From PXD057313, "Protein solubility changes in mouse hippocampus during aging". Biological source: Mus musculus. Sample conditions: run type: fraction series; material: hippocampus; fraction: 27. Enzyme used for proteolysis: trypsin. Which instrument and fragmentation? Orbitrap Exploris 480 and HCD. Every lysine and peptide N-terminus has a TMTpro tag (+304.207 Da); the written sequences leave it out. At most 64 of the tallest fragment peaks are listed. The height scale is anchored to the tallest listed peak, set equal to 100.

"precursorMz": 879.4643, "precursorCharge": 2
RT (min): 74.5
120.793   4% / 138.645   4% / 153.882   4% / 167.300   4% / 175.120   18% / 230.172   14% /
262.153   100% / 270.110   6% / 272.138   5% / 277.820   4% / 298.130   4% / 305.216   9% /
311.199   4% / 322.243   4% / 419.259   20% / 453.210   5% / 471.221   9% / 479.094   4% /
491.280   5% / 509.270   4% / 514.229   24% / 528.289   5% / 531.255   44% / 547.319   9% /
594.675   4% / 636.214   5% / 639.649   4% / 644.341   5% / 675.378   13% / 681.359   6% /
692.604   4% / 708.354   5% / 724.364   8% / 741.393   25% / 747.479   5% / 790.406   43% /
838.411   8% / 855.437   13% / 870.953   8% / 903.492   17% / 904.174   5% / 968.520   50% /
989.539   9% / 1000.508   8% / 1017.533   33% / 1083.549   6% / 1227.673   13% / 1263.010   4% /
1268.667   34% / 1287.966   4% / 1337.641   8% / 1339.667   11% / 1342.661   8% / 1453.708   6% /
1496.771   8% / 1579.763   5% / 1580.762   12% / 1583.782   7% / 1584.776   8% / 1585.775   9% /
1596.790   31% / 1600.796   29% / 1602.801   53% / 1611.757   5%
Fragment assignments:
m/z 175.120: y1 +R
m/z 262.153: y2 +S
m/z 531.255: y5 +PGD
m/z 644.341: y6 +L
m/z 741.393: y7 +P
m/z 855.437: y8 +N
m/z 968.520: y9 +L
m/z 1083.549: y10 +D
m/z 1339.667: y12 +QQ
m/z 419.259: b1 +N
m/z 547.319: b2 +Q
m/z 675.378: b3 +Q
m/z 790.406: b4 +D
m/z 903.492: b5 +L
m/z 1017.533: b6 +N
m/z 1227.673: b8 +PL
m/z 1496.771: b11 +PGD
m/z 514.229: y5-NH3
m/z 724.364: y7-NH3
m/z 838.411: y8-NH3
m/z 1000.508: b6-NH3
m/z 989.539: a6
m/z 870.953: p-NH3(2+)
m/z 270.110: internal PGD
m/z 471.221: internal QDLN
m/z 305.216: cleaved tag
Possible peptides:
1. NQQDLNPLPGDSR (0.99)
Modified residues: only the fixed ones
Precursor mass error: +6.4 ppm
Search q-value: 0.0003
Source protein: Netrin receptor DCC (Dcc, P70211)
Observed mass: 1756.914 Da
Residues whose order the peaks leave open: P9-D11